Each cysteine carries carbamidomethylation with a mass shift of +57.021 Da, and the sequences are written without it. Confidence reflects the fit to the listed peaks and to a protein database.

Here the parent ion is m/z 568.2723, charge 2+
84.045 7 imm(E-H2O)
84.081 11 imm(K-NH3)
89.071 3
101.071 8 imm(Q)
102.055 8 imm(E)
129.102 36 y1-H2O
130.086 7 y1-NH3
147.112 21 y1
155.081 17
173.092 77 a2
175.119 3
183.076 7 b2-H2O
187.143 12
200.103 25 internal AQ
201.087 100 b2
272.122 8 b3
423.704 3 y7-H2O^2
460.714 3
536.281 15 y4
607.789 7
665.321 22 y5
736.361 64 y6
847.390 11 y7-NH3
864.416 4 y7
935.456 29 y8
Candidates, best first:
- AEAQAENFQK: 99%
Mods: none
Monoisotopic mass: 1134.5306 Da
Mass error: -0.4 ppm
Bond coverage: 6 of 9
Protein: guanosine-3',5'-bis(diphosphate) 3'-diphosphatase (spoT, Q88C81)
Neutral mass: 1134.530 Da

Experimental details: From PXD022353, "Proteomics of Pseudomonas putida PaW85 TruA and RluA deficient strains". Derived from Pseudomonas putida KT2440. The sample: strain: PaW85 (KT2440 isogenic); material: whole cells; genotype: wild type; medium: M9 glucose + casamino acids; time: mid-log phase. The peptides come from proteins digested with trypsin. The instrument in this experiment was LTQ Orbitrap XL.